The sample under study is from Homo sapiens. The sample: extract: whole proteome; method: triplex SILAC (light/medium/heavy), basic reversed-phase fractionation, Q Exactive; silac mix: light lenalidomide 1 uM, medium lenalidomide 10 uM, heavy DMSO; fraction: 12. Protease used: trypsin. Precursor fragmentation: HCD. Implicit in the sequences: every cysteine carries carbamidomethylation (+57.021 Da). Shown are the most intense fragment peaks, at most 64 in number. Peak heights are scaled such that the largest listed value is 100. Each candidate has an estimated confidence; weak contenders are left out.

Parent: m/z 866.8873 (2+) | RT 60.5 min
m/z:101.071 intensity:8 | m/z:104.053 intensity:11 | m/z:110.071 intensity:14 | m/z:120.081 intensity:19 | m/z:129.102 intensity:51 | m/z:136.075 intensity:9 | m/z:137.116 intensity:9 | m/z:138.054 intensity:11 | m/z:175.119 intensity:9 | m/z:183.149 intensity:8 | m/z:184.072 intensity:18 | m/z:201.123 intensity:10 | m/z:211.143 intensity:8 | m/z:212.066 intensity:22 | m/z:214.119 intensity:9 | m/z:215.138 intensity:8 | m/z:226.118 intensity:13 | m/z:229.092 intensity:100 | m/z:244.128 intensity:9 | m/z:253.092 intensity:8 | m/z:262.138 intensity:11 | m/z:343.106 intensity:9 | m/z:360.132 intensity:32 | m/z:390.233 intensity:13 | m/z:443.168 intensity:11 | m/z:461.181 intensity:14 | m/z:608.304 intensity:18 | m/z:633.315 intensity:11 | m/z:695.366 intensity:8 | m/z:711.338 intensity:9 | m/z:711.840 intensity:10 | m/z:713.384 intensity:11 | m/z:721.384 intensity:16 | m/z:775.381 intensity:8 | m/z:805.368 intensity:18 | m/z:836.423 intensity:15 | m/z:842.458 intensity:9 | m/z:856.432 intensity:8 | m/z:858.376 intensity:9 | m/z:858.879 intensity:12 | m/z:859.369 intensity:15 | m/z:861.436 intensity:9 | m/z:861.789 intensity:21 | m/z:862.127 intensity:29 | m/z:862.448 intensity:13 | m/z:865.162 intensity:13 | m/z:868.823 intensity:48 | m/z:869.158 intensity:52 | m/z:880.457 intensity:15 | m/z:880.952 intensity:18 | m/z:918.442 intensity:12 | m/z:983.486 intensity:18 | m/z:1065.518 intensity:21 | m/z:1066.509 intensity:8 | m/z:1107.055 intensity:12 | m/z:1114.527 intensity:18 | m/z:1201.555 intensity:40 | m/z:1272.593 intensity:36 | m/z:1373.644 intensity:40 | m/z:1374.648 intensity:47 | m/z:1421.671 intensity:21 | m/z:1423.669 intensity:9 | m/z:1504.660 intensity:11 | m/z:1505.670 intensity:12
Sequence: NNMTASMFDLSMKDK
Posterior probability: 0.99
Mods: none | Molecular formula: C71H117N19O25S3 | Mass error: -1.7 ppm | Intensity explained: 53% | Precursor neutral mass: 1731.760 Da | Order not shown by the fragments: S11-M12, D14-K15
What each peak is: 229.09 (b2); 129.10 (y1-H2O); 1374.65 (y12 M+1); 1373.64 (y12); 1201.56 (y10); 1272.59 (y11); 360.13 (b3); 212.07 (b2-NH3); 120.08 (F immonium); 983.49 (y8); 608.30 (y5); 1114.53 (y9); 721.38 (y6); 836.42 (y7); 461.18 (b4); 390.23 (y3); 1505.67 (y13 M+1); 858.88 (precursor-NH3^2+ M+1); 262.14 (y2); 104.05 (M immonium); 443.17 (b4-H2O); 1504.66 (y13); 201.12 (LS internal); 858.38 (precursor-NH3^2+); 343.11 (b3-NH3); 244.13 (y2-H2O)